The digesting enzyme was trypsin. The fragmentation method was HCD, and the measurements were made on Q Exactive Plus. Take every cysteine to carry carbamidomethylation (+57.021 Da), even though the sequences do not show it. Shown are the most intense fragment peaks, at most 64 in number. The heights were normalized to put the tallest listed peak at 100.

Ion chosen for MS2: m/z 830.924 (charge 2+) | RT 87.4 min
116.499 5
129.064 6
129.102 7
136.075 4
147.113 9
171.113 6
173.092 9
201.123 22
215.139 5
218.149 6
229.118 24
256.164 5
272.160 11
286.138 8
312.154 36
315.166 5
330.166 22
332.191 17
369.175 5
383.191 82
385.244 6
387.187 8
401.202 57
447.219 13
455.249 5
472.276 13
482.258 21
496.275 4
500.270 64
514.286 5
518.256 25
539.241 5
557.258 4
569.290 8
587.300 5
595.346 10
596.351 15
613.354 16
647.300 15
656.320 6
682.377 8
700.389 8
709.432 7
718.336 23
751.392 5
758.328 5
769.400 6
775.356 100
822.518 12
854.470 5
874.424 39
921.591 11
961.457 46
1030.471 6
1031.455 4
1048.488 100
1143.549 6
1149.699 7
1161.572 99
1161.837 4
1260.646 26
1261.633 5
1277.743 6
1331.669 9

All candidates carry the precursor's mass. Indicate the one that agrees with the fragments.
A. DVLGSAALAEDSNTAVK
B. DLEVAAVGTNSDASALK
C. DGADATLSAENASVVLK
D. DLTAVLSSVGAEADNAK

Answer: D, DLTAVLSSVGAEADNAK. Count of matched b and y ions: 1 for A, 2 for B, 1 for C and 20 for D.

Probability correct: 99%
Annotated peaks: 129.064 internal GA, 129.102 y1-H2O, 147.113 y1, 171.113 internal AV, 173.092 internal TA, 201.123 a2, 215.139 internal LT, 218.149 y2, 229.118 b2, 272.160 internal TAV, 312.154 b3-H2O, 315.166 y3-NH3, 330.166 b3, 332.191 y3, 383.191 b4-H2O, 385.244 internal LTAV, 401.202 b4, 447.219 y4, 472.276 a5, 482.258 b5-H2O, 500.270 b5, 518.256 y5, 595.346 b6-H2O, 613.354 b6, 647.300 y6, 682.377 b7-H2O, 700.389 b7, 718.336 y7, 758.328 y8-NH3, 769.400 b8-H2O, 775.356 y8, 874.424 y9, 961.457 y10, 1030.471 y11-H2O, 1031.455 y11-NH3, 1048.488 y11, 1161.572 y12, 1260.646 y13, 1331.669 y14